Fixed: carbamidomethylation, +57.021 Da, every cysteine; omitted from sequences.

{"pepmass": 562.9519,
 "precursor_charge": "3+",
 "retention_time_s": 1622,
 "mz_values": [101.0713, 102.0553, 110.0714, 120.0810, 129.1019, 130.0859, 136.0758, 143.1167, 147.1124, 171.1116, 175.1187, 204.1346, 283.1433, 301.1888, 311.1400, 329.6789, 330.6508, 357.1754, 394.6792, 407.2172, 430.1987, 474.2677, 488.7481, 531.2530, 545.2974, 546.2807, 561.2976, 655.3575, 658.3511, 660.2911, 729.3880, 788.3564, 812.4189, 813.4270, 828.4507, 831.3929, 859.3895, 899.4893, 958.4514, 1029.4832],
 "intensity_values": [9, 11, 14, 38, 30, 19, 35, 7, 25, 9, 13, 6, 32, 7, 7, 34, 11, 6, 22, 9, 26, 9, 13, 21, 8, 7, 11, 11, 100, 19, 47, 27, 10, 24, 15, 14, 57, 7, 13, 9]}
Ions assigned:
175.12,y1 +R
474.27,y4 +TPT
561.30,y5 +S
658.35,y6 +P
329.68,y6++
729.39,y7 +A
828.45,y8 +V
899.49,y9 +A
531.25,b5
660.29,b6 +E
330.65,b6++
788.36,b7 +Q
394.68,b7++
859.39,b8 +A
430.20,b8++
958.45,b9 +V
831.39,a8
143.12,internal AV-CO
171.11,internal AV
357.18,internal APST
101.07,imm(Q)
102.06,imm(E)
Candidate sequences:
1) RSTGEEQAVAPSTPTR [99%]
Mass error: +0.4 ppm | Intensity explained: 61% | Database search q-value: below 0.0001

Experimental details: Sample from Marchantia polymorpha. The study compares Marchantia polymorpha knock-down mutants of the FERONIA homolog (Mpfer-1) and the MARIS homolog (Mpmri-1) with wild-type Tak-1 and Tak-2 by transcriptomics and proteomics. It asks how these cell wall integrity components regulate defense and abscisic acid responses. Recorded for this sample: run type: fraction series; material: thallus with rhizoids; pooled conditions: Tak-1, Tak-2, Mpfer-1, Mpmri-1; extract: strong cation exchange fractionation; fraction: SCX fraction 8. Digestion protease: trypsin. Measured on Q Exactive Plus (HCD).